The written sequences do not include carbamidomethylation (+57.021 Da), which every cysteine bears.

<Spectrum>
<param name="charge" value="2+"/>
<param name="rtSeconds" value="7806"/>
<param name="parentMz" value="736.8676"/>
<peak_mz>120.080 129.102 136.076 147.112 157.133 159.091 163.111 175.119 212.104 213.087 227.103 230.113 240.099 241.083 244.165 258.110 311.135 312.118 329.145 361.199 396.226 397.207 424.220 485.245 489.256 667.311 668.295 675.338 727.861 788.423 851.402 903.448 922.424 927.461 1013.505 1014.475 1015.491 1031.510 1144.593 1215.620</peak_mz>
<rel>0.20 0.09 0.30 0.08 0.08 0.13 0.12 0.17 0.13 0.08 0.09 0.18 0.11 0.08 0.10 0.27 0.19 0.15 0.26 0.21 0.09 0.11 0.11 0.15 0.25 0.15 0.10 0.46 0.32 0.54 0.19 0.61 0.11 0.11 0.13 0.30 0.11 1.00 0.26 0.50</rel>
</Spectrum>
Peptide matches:
  QEAIQDLWQWR, 99%
Molecular formula: C67H97N19O19
Theoretical neutral mass: 1471.7208 Da
Precursor mass error: -0.1 ppm
Explained intensity: 75%
Termini: one end was not made by the enzyme
Fragment ions: 175.119 = y1, 361.199 = y2, 489.256 = y3, 675.338 = y4, 788.423 = y5, 903.448 = y6, 1031.510 = y7, 1144.593 = y8, 1215.620 = y9, 258.110 = b2, 329.145 = b3, 1013.505 = y7-H2O, 1014.475 = y7-NH3, 240.099 = b2-H2O, 241.083 = b2-NH3, 311.135 = b3-H2O, 312.118 = b3-NH3, 424.220 = b4-H2O, 667.311 = b6-H2O, 668.295 = b6-NH3, 230.113 = a2, 727.861 = parent-H2O++, 159.091 = imm W

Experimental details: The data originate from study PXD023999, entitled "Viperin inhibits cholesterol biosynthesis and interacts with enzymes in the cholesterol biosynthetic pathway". Sample from Homo sapiens. Sample conditions: strain: HEK293T; material: cells; genotype: 3x-FLAG empty vector; treatment: anti-FLAG pull-down; extract: anti-FLAG immunoprecipitation. Enzymatic digestion was performed using trypsin. Instrument used: Orbitrap Fusion. Fragmentation used: HCD.